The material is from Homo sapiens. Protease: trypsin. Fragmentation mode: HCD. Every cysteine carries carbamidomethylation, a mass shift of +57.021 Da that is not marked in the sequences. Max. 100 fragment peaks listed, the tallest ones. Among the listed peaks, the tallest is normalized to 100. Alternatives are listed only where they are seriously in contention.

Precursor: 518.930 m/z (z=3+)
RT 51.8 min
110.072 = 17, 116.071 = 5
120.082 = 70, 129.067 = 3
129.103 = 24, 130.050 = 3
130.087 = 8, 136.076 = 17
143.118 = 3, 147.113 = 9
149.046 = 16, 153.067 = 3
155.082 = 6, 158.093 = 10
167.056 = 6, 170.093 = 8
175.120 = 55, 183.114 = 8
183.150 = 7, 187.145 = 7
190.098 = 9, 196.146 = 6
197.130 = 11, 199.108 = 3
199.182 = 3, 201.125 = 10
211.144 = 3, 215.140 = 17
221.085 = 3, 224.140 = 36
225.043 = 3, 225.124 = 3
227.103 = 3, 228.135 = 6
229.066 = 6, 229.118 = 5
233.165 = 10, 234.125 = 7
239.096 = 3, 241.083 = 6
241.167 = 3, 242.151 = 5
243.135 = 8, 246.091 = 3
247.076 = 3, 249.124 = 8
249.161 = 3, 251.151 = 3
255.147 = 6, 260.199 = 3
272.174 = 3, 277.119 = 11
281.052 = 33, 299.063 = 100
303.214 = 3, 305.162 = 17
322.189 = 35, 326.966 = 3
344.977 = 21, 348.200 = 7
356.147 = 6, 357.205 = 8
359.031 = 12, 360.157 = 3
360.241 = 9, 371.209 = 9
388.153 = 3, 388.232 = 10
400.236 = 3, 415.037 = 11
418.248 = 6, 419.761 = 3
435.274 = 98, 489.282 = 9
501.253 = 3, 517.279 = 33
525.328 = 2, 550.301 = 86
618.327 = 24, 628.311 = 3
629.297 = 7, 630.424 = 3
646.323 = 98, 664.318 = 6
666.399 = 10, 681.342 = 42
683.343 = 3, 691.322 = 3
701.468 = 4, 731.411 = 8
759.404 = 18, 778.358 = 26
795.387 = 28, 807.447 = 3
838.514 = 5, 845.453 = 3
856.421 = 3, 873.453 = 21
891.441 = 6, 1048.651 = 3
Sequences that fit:
1. [Acetyl]-AKFEELNMDLFR	99%
Modified residues: acetylation on the N-terminus; Monoisotopic mass: 1553.7548 Da; Matched intensity: 46%; Organism: Homo sapiens; Neutral mass: 1553.768 Da; Stretches of unproven order: A1-K2, F3-L6
Peaks accounted for: imm F (120.082) | y1-NH3 (158.093) | y1 (175.120) | internal DL-CO (201.125) | internal EL-CO (215.140) | b2-H2O (224.140) | b2-NH3 (225.124) | internal LN (228.135) | internal DL (229.118) | b2 (242.151) | internal EL (243.135) | internal NM (246.091) | internal MD (247.076) | internal FE-CO (249.124) | internal FE (277.119) | y2-NH3 (305.162) | y2 (322.189) | b3-H2O (371.209) | y3-NH3 (418.248) | y3 (435.274) | y4 (550.301) | b5-H2O (629.297) | y5-NH3 (664.318) | y5 (681.342) | y6-NH3 (778.358) | y6 (795.387) | b7-H2O (856.421) | y7-NH3 (891.441)